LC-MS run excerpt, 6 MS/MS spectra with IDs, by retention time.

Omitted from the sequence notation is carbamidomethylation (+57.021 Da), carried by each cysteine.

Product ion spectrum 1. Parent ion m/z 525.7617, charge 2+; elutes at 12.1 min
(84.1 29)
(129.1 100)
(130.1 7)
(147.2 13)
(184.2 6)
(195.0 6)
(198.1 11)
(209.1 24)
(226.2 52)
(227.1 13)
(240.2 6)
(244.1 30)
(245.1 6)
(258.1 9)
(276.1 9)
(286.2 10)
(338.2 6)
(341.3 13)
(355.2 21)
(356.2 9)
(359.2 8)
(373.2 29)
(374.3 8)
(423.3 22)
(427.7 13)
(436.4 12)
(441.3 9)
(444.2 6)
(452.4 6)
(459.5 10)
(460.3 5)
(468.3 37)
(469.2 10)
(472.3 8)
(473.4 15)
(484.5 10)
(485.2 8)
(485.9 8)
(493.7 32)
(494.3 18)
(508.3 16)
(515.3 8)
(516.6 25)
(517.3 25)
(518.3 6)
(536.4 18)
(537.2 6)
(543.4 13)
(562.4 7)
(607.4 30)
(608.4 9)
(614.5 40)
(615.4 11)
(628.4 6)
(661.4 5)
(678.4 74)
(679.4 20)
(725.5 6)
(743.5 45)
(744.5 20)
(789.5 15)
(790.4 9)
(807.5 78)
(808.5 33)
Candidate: DKEAALM(ox)EK (99%)
Peak annotations: y1 = 147.2; y2 = 276.1; y3 = 423.3; y4 = 536.4; y5 = 607.4; y6 = 678.4; y7 = 807.5; y8 2+ = 468.3; b2 = 244.1; b3 = 373.2; b4 = 444.2; b5 = 515.3; b6 = 628.4; y1-H2O = 129.1; y6-NH3 = 661.4; y7-H2O = 789.5; b2-H2O = 226.2; b3-H2O = 355.2; b5 2+ or y2-H2O = 258.1; b3 M+1 = 374.3; y4 M+1 = 537.2; y5 M+1 = 608.4; y6 M+1 = 679.4; y7 M+1 = 808.5

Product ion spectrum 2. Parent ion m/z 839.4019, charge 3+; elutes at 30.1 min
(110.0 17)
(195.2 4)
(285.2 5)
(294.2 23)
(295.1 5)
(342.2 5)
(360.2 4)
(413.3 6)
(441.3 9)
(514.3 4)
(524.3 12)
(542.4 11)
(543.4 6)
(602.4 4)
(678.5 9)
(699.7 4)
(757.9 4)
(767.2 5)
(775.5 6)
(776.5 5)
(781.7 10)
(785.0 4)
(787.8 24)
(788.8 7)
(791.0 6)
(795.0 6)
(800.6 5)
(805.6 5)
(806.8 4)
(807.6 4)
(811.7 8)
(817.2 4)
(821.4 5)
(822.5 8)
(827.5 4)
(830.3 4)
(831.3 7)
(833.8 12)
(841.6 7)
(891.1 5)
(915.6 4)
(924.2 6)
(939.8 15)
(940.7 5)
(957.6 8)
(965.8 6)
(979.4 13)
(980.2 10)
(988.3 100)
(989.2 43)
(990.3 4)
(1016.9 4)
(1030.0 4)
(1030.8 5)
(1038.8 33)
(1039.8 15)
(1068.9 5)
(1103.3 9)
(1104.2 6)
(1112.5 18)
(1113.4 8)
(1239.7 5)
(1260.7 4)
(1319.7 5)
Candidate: VGHFTPPGYHYNCNNRPSTAVK (90%)
Peak annotations: y6 = 602.4; y11 = 1260.7; y15 2+ = 891.1; y16 2+ = 939.8; y17 2+ = 988.3; y18 2+ = 1038.8; y19 2+ = 1112.5; y20 3+ = 787.8; b3 = 294.2; b4 = 441.3; b5 = 542.4; y19-H2O 2+ = 1103.3; b5-H2O = 524.3; y17-H2O 2+ or y17-NH3 2+ = 979.4; p-H2O 3+ = 833.8; immonium H = 110.0

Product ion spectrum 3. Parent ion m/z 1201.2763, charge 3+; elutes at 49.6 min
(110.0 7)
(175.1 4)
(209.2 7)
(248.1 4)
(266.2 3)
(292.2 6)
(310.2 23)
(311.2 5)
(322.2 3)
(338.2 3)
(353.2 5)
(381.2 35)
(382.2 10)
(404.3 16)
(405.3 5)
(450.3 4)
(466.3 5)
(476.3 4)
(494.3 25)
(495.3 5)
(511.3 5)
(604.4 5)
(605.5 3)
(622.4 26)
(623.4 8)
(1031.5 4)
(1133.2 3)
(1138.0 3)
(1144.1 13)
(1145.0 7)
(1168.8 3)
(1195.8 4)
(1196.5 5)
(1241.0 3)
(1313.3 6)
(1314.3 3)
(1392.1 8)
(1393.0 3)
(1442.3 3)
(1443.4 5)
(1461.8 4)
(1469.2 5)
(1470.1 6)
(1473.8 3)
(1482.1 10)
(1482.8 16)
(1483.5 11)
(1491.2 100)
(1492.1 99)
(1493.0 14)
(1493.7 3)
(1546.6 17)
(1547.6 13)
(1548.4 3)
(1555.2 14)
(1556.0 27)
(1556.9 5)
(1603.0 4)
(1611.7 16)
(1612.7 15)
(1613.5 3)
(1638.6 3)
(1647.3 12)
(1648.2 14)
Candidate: ATHALQPTGTGSVAFTRPGQGSNAQFQTSLADKTR (90%)
Peak annotations: y1 = 175.1; y3 = 404.3; y19 2+ = 1031.5; y23 2+ = 1241.0; y28 2+ = 1442.3; y29 2+ = 1491.2; y30 2+ = 1555.2; y31 2+ = 1611.7; y32 2+ = 1647.3; y33 3+ = 1144.1; b3 = 310.2; b4 = 381.2; b5 = 494.3; b6 = 622.4; y13-H2O = 1461.8; y29-H2O 2+ = 1482.1; b3-H2O = 292.2; b5-H2O = 476.3; b6-H2O = 604.4; a5 = 466.3; immonium H = 110.0; b4 M+1 = 382.2; y3 M+1 = 405.3; b5 M+1 = 495.3; b6 M+1 = 623.4

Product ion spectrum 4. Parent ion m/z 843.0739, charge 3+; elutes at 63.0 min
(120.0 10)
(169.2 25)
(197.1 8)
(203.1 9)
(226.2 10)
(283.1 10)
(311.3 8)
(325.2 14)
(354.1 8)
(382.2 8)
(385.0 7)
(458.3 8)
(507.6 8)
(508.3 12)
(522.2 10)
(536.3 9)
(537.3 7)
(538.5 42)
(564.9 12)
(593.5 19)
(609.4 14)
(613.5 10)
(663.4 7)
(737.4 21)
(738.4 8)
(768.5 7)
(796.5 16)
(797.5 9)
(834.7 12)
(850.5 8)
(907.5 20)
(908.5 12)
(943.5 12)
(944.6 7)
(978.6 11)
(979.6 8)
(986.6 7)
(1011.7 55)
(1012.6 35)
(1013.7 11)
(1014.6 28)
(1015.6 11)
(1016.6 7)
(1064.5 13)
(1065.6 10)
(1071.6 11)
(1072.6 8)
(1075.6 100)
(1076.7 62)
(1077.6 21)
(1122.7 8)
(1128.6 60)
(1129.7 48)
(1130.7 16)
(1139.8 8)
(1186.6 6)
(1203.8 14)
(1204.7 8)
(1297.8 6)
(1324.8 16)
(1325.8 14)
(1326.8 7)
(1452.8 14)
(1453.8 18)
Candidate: SRYEM(ox)IFAGGPVQPAGLQSAM(ox)ER (99%)
Peak annotations: y5 = 609.4; y6 = 737.4; y7 = 850.5; y8 = 907.5; y9 = 978.6; y10 = 1075.6; y10 2+ = 538.5; y11 = 1203.8; b4 = 536.3; b6 = 796.5; b7 = 943.5; b8 = 1014.6; b9 = 1071.6; b10 = 1128.6; b10 2+ = 564.9; b11 2+ = 613.5; b12 = 1324.8; b13 = 1452.8; y11-NH3 = 1186.6; y11-H2O 2+ = 593.5; a6 = 768.5; a8 = 986.6; b2-H2O or y3 2+ = 226.2; immonium F = 120.0; y6 M+1 = 738.4; b6 M+1 = 797.5; y8 M+1 = 908.5; b7 M+1 = 944.6; y9 M+1 = 979.6; b8 M+1 = 1015.6; b9 M+1 = 1072.6; y10 M+1 = 1076.7; b10 M+1 = 1129.7; y11 M+1 = 1204.7; b12 M+1 = 1325.8

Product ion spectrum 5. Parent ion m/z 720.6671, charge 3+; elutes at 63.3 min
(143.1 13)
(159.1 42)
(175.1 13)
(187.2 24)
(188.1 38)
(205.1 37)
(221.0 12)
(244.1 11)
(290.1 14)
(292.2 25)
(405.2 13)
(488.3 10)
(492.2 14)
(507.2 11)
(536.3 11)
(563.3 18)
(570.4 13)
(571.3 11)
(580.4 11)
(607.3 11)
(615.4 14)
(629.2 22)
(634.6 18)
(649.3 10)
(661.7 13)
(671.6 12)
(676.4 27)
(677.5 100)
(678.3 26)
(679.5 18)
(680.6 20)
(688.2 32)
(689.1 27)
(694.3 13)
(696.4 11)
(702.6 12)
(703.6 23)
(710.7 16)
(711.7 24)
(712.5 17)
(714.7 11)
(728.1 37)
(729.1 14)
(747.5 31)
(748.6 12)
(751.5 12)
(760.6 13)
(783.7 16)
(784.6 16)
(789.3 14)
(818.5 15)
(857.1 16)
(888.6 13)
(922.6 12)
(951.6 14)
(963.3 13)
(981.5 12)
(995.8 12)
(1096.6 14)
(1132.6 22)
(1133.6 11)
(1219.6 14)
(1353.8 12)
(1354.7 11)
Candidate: SVVGYTVTPCDM(ox)ASIDETAK (90%)
Peak annotations: y5 = 563.3; y6 = 676.4; y9 = 981.5; y10 = 1096.6; y11 2+ = 629.2; y12 = 1353.8; y12 2+ = 677.5; y13 2+ = 728.1; b2 = 187.2; b6 = 607.3; b16 2+ = 857.1; b5-H2O = 488.3; a2 = 159.1; y12 M+1 = 1354.7

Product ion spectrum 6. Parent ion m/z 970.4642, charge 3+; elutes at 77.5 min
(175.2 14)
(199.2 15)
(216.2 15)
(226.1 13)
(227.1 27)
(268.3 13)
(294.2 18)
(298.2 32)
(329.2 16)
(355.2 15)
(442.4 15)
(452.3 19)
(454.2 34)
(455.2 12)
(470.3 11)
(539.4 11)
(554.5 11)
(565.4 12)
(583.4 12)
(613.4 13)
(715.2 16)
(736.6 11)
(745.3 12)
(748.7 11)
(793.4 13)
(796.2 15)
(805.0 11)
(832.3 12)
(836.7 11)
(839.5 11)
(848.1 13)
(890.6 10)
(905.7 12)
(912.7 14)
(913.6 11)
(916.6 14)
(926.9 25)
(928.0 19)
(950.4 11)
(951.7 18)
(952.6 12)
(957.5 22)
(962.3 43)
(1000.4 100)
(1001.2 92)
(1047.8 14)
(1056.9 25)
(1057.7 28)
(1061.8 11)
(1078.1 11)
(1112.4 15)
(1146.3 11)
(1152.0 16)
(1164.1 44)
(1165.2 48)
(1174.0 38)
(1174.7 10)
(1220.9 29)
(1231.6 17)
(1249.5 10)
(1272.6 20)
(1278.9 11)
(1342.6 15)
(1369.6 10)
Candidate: LLAATLSQLPACSAGSHCCGTSLVCFK (90%)
Peak annotations: y2 = 294.2; y3 = 454.2; y10 = 1231.6; y17 2+ = 951.7; y21 2+ = 1164.1; y23 3+ = 848.1; b3 = 298.2; b5 = 470.3; b6 = 583.4; b5-H2O = 452.3; b6-H2O = 565.4; b11-H2O = 1061.8; a2 = 199.2; a5 = 442.4; y18 2+ or b19 2+ = 1000.4; y3 M+1 = 455.2

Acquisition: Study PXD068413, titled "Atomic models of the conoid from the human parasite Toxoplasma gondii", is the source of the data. Taxonomy: Toxoplasma gondii. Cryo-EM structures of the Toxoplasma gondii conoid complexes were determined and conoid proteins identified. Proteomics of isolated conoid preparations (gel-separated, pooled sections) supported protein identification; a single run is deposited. Proteins were subjected to digestion with trypsin. Source instrument: Orbitrap Eclipse. Fragments were measured at unit resolution, so match them within 0.5 m/z.